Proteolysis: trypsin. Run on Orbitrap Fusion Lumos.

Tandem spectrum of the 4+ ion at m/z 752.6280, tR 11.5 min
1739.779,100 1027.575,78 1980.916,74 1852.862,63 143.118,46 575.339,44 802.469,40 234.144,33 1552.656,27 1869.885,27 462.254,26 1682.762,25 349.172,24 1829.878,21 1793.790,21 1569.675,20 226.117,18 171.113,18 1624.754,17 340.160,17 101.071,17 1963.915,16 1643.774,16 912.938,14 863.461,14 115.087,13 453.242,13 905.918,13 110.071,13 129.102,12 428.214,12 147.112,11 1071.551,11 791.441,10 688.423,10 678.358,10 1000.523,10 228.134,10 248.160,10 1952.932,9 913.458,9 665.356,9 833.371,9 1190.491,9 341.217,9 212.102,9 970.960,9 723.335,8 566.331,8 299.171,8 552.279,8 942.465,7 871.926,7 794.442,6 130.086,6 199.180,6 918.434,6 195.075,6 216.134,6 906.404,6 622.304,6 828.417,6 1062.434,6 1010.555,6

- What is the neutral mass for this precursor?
  Neutral mass = 4 × (m/z − 1.00728) = 3006.483 Da.

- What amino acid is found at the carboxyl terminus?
  K = lysine.

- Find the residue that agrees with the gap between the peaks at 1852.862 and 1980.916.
  The gap comes to 128.054. The residue that fits is glutamine (Q), residue mass 128.059.

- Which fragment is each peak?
  147.112: y1 +K
234.144: y2 +S
349.172: y3 +D
462.254: y4 +I
575.339: y5 +L
688.423: y6 +I
802.469: y7 +N
1027.575: y9 +PQ
171.113: b2 +AV
299.171: b3 +Q
428.214: b4 +E
678.358: b6 +LH
791.441: b7 +L
1624.754: b14
1739.779: b15 +D
1852.862: b16 +L
1980.916: b17 +Q
129.102: y1-H2O
130.086: y1-NH3
216.134: y2-H2O
1010.555: y9-NH3
143.118: a2
1952.932: a17
226.117: internal QP
228.134: internal VQ
340.160: internal PQN
341.217: internal NIL
453.242: internal PQNI
566.331: internal PQNIL
101.071: imm. Q
110.071: imm. H

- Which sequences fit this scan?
  #1 AVQELHLSC[Carbamidomethyl]GYTHQDLQPQNILIDSK (0.99)

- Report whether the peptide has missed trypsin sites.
  It has none.